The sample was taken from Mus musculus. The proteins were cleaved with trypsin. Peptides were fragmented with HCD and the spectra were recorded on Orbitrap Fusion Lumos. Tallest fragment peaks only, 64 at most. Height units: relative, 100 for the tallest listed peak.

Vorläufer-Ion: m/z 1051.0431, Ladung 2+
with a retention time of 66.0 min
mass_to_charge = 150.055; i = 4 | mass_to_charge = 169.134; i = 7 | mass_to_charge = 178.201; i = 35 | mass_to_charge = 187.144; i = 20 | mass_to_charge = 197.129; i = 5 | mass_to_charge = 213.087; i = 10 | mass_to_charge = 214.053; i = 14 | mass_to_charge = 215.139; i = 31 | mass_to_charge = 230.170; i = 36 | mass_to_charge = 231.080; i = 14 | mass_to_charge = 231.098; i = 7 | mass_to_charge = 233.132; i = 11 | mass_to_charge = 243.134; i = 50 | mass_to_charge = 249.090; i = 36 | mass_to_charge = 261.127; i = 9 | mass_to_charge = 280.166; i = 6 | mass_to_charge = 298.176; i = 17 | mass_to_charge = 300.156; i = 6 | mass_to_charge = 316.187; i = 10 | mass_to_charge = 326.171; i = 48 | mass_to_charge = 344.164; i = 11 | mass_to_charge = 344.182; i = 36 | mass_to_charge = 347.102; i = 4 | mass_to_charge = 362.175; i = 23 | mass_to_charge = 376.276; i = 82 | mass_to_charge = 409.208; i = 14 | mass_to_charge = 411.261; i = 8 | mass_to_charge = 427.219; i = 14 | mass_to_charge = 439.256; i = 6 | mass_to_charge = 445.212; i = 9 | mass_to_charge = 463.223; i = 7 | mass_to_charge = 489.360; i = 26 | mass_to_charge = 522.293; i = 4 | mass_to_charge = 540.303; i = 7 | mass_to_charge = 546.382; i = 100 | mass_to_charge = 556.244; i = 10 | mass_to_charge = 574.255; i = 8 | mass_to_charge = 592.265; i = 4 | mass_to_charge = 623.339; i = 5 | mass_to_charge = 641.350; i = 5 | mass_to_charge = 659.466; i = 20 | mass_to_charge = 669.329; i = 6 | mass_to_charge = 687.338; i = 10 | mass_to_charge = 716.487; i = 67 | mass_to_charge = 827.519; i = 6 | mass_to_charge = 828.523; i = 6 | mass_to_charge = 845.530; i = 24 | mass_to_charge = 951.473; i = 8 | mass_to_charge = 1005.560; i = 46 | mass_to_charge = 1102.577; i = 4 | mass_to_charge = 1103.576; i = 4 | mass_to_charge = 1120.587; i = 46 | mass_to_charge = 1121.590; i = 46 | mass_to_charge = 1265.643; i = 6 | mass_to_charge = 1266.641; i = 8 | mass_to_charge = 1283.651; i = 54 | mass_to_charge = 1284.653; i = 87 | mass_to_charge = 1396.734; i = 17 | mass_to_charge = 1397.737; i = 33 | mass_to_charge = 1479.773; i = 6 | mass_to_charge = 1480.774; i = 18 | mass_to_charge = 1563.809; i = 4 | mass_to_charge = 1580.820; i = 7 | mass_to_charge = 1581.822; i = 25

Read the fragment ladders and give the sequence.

The precursor at m/z 1051.0431, charge 2+, has a neutral mass of 2100.072 Da.

From a start of water plus a proton (19.018), the y ions read from the C-terminal end:
y1 376.276: +357.258 = K(+229.16)
y2 489.360: +113.084 = L/I
y3 546.382: +57.022 = G
y4 659.466: +113.084 = L/I
y5 716.487: +57.021 = G
y6 845.530: +129.043 = E
y7 1005.560: +160.030 = C(+57.02)
y8 1120.587: +115.027 = D
y9 1283.651: +163.064 = Y
y10 1396.734: +113.083 = L/I
Subtracting the last y ion from MH+: 704.34 = residues left unassigned

The b-ion series, read from the N-terminus, with a start of 1.007 (one proton):
b2 243.134: +242.127 = a gap that could be E + L/I
b3 344.182: +101.048 = T

Across the two ladders, b 344.182 to the complement of y 1396.734: 361.17 = residues left unassigned

The steps fix [242.127 Da]T[361.17 Da]LYDC[Carbamidomethyl]EGLGLK[TMT6plex], where a mass stands for residues that they leave open. L = Leu or Ile.

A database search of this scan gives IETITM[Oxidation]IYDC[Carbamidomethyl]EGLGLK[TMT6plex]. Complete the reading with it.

242.127 Da is IE, whose residues add up to 242.127.
361.17 Da is ITM[Oxidation], whose residues add up to 361.167.
The whole peptide comes to 2100.069 Da, against 2100.072 measured.

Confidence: 0.99
Fragment ions:
546.38  y3
376.28  y1
716.49  y5
1283.65  y9
243.13  b2
326.17  b3-H2O
1121.59  y8 isotope
1005.56  y7
1120.59  y8
249.09  int TM[Oxidation]
344.18  b3
230.17  whole tag
215.14  a2
489.36  y2
845.53  y6
362.18  int ITM[Oxidation]
659.47  y4
1396.73  y10
231.08  int TM[Oxidation]-H2O
344.16  int ITM[Oxidation]-H2O
233.13  int M[Oxidation]I-CO
316.19  a3
687.34  b6-H2O
213.09  int ET-H2O
261.13  int M[Oxidation]I
1266.64  y9-H2O isotope
231.10  int ET
1580.82  y12-CH4SO
463.22  int TITM[Oxidation]
540.30  b5-H2O
1479.77  y11-CH4SO
828.52  y6-H2O isotope
439.26  b4-H2O
1265.64  y9-H2O
300.16  int EGL
827.52  y6-H2O
641.35  b6-CH4SO
1103.58  y8-H2O isotope
1102.58  y8-H2O
347.10  int C[Carbamidomethyl]EG